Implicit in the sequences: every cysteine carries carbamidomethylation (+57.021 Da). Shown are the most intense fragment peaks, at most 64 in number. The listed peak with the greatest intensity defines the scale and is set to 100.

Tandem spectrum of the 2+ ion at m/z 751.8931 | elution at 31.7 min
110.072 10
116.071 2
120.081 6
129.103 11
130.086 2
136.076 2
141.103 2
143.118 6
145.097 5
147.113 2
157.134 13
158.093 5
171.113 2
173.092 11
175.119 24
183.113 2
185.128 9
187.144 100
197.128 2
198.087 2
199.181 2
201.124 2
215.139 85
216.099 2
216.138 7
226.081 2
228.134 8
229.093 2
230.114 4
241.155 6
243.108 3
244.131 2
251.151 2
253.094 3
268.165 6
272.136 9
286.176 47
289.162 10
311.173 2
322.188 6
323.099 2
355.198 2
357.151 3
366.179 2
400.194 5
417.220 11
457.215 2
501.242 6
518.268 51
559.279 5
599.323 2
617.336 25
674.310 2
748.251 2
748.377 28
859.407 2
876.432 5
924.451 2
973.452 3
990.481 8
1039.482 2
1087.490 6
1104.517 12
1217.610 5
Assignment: TLALNNQMVTQNR [99%]
PTMs: none; Elemental formula: C61H107N21O21S; Calculated monoisotopic mass: 1501.7671 Da; Matched intensity: 81%; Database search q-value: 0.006; Organism: Homo sapiens; Measured neutral mass: 1501.772 Da; Specificity: one end was not made by the enzyme
Fragment matches: y1 (175.119), y2 (289.162), y3 (417.220), y4 (518.268), y5 (617.336), y6 (748.377), y7 (876.432), y8 (990.481), y9 (1104.517), y10 (1217.610), b2 (215.139), b3 (286.176), y1-NH3 (158.093), y2-NH3 (272.136), y3-NH3 (400.194), y4-NH3 (501.242), y5-H2O (599.323), y6-NH3^2+ (366.179), y7-NH3 (859.407), y8-NH3 (973.452), y9-NH3 (1087.490), b2-H2O (197.128), b3-H2O (268.165), a2 (187.144), internal-LA-CO (157.134), internal-VT-H2O (183.113), internal-LA (185.128), internal-VT (201.124), internal-LN (228.134), internal-NN (229.093), internal-TQ (230.114), internal-NQ (243.108), internal-NNQ (357.151)

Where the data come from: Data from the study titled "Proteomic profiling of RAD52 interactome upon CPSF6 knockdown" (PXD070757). The sample derives from Homo sapiens. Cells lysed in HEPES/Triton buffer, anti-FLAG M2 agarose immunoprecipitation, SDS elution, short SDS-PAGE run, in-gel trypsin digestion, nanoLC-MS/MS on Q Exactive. The sample: strain: HEK293T; material: cells; genotype: control shRNA; treatment: RAD52-FLAG bait; extract: anti-FLAG immunoprecipitation. Protease: trypsin. Run on Q Exactive, fragmented with HCD.